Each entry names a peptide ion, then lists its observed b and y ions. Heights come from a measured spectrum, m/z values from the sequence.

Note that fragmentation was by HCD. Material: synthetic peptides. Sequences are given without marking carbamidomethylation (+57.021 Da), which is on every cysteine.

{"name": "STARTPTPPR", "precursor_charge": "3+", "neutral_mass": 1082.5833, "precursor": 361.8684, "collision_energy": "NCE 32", "mzs": [175.119,185.116,189.087,259.140,272.172,284.166,307.666,369.224,412.741,416.225,448.259,470.272,498.783,517.273,567.325,668.373,715.373], "intensities": [500,80,150,30,300,30,40,960,70,90,1000,90,340,200,230,100,30], "assignment": ["y1","y3(2+)","b2","b5(2+)","y2","y5(2+)","b6(2+)","y3","y7(2+)","b4","y8(2+)","y4","y9(2+)","b5","y5","y6","b7"]}

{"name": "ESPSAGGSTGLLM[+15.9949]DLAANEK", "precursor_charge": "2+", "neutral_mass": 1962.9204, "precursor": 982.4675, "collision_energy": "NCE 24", "mzs": [147.113,276.155,390.198,461.235,472.204,529.225,532.273,586.247,645.357,673.279,746.869,760.384,774.326,782.388,874.430,907.419,917.946,944.432,1020.503,1057.516,1133.587,1190.609,1291.656,1378.688,1432.662,1435.710,1492.731,1503.700,1563.768,1574.737,1650.800], "intensities": [10,20,60,90,30,20,80,20,20,20,20,40,20,40,1000,70,40,30,90,20,30,110,80,50,20,50,170,20,30,10,20], "assignment": ["y1","y2","y3","y4","b5","b6","y5","b7","y6","b8","y15(2+)","y7","b9","y16(2+)","y18(2+)","y8","y19(2+)","b11","y9","b12","y10","y11","y12","y13","b15","y14","y15","b16","y16","b17","y17"]}

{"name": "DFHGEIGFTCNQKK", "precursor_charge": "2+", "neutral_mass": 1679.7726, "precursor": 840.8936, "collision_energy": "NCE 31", "mzs": [147.113,275.208,400.162,457.183,517.309,586.226,641.316,677.340,699.310,703.793,709.846,756.331,767.841,778.388,783.380,903.400,925.456,982.477,1004.447,1095.562,1224.604,1278.521,1281.626,1406.579,1418.685], "intensities": [97,129,677,226,65,581,97,65,355,65,1000,161,32,226,258,161,161,677,65,355,129,65,774,129,65], "assignment": ["y1","y2","b3","b4","y4","b5","y11(2+)","y5","b6","b12(2+)","y12(2+)","b7","b13(2+)","y6","y13(2+)","b8","y7","y8","b9","y9","y10","b11","y11","b12","y12"]}